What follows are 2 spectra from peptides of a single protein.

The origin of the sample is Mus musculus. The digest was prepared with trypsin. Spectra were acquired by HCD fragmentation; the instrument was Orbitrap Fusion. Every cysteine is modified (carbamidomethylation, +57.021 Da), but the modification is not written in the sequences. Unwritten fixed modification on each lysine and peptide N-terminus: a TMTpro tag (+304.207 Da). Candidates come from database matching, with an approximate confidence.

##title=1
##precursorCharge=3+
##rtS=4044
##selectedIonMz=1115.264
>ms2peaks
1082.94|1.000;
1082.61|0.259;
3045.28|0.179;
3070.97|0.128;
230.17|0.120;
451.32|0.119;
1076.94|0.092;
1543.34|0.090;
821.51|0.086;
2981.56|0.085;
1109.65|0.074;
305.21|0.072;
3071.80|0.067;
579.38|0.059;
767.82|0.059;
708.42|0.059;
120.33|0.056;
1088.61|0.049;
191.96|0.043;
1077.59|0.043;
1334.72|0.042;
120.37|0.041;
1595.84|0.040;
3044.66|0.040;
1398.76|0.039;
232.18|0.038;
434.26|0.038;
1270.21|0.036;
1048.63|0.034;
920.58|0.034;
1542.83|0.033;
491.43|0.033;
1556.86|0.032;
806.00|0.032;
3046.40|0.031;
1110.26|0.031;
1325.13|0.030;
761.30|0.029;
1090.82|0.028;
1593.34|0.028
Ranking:
* EQKDEAS[+79.9663]EEKEQVLEQK [0.99]
Fragment matches:
mz,ion
451.32,y1 +K
579.38,y2 +Q
708.42,y3 +E
821.51,y4 +L
920.58,y5 +V
1048.63,y6 +Q
434.26,b1 +E
1109.65,b4 +QKD
1082.61,p-H3PO4+++
305.21,intact tag

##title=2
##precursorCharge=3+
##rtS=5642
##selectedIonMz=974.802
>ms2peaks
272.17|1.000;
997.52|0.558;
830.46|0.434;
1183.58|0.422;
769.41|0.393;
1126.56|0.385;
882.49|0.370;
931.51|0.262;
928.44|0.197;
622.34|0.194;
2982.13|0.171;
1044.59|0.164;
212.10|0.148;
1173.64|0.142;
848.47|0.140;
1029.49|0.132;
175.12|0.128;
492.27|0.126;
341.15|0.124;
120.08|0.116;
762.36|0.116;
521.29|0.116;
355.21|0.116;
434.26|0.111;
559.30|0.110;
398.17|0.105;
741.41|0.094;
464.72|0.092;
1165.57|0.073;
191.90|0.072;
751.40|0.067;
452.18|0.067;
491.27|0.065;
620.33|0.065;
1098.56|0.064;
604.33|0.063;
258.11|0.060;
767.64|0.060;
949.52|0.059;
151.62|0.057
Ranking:
* ESTFLDEGPNEQEITPLQHT[+79.9663]PR [0.99]
Fragment matches:
mz,ion
175.12,y1 +R
272.17,y2 +P
928.44,y7
464.72,y7++
1029.49,y8 +T
434.26,b1 +E
521.29,b2 +S
622.34,b3 +T
769.41,b4 +F
882.49,b5 +L
997.52,b6 +D
1126.56,b7 +E
1183.58,b8 +G
355.21,y3-H3PO4
492.27,y4-H3PO4
620.33,y5-H3PO4
830.46,y7-H3PO4
931.51,y8-H3PO4
1044.59,y9-H3PO4
1173.64,y10-H3PO4
604.33,b3-H2O
751.40,b4-H2O
1165.57,b8-H2O
741.41,a4
1098.56,a7
212.10,int PN
258.11,int EQ
341.15,int PNE
398.17,int EGPN
120.08,imm. F

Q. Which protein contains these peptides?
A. Microtubule-associated protein 1A (Map1a, Q9QYR6).